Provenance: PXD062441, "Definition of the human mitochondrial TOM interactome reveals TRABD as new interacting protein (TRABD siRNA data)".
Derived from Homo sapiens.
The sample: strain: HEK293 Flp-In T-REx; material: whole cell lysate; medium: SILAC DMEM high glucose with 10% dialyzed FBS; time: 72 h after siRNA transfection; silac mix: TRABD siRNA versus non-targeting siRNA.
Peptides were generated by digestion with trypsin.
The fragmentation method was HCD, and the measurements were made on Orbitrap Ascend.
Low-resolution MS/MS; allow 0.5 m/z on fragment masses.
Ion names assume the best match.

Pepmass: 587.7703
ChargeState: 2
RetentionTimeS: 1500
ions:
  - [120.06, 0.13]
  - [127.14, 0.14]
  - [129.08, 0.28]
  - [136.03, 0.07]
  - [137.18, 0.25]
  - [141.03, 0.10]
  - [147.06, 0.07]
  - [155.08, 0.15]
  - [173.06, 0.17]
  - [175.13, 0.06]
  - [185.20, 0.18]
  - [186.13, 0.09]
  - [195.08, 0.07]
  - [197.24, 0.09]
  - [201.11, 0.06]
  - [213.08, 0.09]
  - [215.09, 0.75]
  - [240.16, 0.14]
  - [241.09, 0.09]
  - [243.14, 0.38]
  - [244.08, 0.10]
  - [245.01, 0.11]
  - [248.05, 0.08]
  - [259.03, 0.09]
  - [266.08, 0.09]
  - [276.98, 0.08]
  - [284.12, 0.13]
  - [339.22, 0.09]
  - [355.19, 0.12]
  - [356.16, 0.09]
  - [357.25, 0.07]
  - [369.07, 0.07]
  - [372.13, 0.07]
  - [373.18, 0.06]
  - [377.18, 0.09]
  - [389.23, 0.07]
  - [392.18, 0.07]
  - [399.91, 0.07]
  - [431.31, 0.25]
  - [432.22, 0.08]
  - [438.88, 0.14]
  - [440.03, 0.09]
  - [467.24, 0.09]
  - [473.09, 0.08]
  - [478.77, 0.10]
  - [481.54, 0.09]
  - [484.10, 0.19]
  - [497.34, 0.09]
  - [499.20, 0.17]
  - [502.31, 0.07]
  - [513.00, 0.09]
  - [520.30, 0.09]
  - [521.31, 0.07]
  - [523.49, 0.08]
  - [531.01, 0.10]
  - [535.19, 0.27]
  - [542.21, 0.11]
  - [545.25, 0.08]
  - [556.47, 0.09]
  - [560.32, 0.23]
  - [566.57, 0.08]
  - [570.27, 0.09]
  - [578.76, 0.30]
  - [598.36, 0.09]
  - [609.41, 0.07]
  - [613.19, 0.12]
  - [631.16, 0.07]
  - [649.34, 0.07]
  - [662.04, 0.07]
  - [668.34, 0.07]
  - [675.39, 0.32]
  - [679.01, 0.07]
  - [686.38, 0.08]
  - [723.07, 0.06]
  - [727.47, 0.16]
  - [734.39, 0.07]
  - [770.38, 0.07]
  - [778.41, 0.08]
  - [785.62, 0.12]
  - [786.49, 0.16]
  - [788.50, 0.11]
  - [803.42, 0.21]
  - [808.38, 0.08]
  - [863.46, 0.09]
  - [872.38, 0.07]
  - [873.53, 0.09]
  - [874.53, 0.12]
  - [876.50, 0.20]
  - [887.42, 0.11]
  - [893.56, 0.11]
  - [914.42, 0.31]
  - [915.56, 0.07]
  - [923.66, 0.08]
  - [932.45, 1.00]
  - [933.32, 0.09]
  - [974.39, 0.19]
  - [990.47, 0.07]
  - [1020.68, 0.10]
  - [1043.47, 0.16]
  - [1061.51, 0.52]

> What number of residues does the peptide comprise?
Residue count: 9.

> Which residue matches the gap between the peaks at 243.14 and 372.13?
Taking the difference yields 128.99, in agreement with glutamate (E), residue mass 129.04.

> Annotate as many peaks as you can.
y(1) +K[Label:13C(6)15N(2)]: 155.08
y(2) +E: 284.12
y(3) +F: 431.31
y(4) +E: 560.32
y(5) +D: 675.39
y(6) +Q: 803.42
y(7) +E: 932.45
y(8) +E: 1061.51
b(2) +LE: 243.14
b(3) +E: 372.13
y(1)-H2O: 137.18
y(8)-H2O: 1043.47
a(2): 215.09
parent-H2O 2+: 578.76
Imm-F: 120.06
y(3) iso1: 432.22
y(7) iso1: 933.32

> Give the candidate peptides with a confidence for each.
* LEEQDEFEK[Label:13C(6)15N(2)]: 99%

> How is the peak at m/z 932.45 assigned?
The peak at m/z 932.45 is y(7): the last 7 residues (EQDEFEK), charge 1+.